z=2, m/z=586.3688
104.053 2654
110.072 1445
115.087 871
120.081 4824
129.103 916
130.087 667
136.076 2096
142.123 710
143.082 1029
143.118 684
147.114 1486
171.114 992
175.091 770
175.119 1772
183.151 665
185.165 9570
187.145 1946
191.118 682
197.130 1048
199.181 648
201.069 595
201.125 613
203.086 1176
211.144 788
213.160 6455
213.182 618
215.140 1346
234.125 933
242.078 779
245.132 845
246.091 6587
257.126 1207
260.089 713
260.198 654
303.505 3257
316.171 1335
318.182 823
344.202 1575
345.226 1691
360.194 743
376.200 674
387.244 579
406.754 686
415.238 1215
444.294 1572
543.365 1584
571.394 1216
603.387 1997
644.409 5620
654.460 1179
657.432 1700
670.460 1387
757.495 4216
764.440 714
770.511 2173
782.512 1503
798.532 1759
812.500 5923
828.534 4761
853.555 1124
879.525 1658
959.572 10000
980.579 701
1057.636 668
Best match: VIMALTVVGLR - almost certain
Formula: C53H98N14O13S | Calculated mass: 1170.7159 Da | Intensity explained: 52% | Bond coverage: 8 of 10 | Neutral mass: 1170.723 Da
Assigned peaks:
104.05  imm M
143.12  GL-CO internal
171.11  GL internal
175.09  MA-CO internal
175.12  y1
185.17  a2
187.15  LT-CO internal
197.13  LT-H2O internal
201.13  TV internal
203.09  MA internal
213.16  b2
215.14  LT internal
245.13  IM internal
316.17  IMA internal
344.20  b3
345.23  y3
387.24  a4
415.24  b4
444.29  y4
543.37  y5
644.41  y6
757.50  y7
828.53  y8
959.57  y9

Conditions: The sample analysed here came from Cohnella sp. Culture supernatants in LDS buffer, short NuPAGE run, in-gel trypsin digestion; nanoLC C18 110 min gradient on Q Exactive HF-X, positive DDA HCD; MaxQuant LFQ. Sample details: strain: 56 VKM B-36720; genome: JAZDQE000000000; material: culture supernatant (secretome); extract: in-gel tryptic digest. Proteins were subjected to digestion with trypsin. These are HCD spectra.